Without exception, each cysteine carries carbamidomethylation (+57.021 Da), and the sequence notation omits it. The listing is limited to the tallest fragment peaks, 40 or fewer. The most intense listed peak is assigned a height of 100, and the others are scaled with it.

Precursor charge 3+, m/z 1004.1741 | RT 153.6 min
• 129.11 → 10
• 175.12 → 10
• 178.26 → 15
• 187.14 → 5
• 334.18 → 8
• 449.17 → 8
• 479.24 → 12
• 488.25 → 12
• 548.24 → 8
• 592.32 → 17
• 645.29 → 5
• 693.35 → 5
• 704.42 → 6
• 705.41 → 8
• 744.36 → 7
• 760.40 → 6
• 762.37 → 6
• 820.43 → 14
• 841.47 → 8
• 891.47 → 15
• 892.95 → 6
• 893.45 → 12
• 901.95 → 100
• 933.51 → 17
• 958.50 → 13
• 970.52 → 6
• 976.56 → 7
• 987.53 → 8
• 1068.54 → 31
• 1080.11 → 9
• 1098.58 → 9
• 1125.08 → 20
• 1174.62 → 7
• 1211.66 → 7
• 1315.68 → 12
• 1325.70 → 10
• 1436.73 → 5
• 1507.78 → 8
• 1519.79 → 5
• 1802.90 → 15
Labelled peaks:
175.12: y1 +R
704.42: y6
841.47: y7 +H
970.52: y8 +E
1098.58: y9 +Q
1211.66: y10 +L
1325.70: y11 +N
1519.79: y13 +GH
760.40: y13++
1802.90: y16 +PGE
901.95: y16++
958.50: y17++ +I
1068.54: y19++ +GY
1125.08: y20++ +I
1174.62: y21++ +V
762.37: b7
892.95: y16-H2O++
893.45: y16-NH3++
645.29: b6-H2O
744.36: b7-H2O
187.14: a2
334.18: int. IGY
449.17: int. N(+0.98)GFE
Top hit: LTN(+0.98)GFEVIGYIPGEGHNLQEHSVVMIR
Probability: 0.90
Alternatives: n/a
PTMs: deamidation on N3 | Mass error: -0.5 ppm | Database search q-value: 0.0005 | From protein: Small ribosomal subunit protein uS12 (rpsL, Q2K9M1) | Protein's organism: Rhizobium etli | Neutral mass: 3009.500 Da

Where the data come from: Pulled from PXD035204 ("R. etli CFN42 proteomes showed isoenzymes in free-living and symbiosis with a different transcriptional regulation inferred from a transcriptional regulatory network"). The sample was prepared from Rhizobium etli CFN 42. The sample: strain: CFN42; material: free-living cells; setting: free-living culture; time: 6 h growth; medium: minimal medium with ammonium chloride and succinate. Digestion enzyme: trypsin. Acquisition: HCD on LTQ.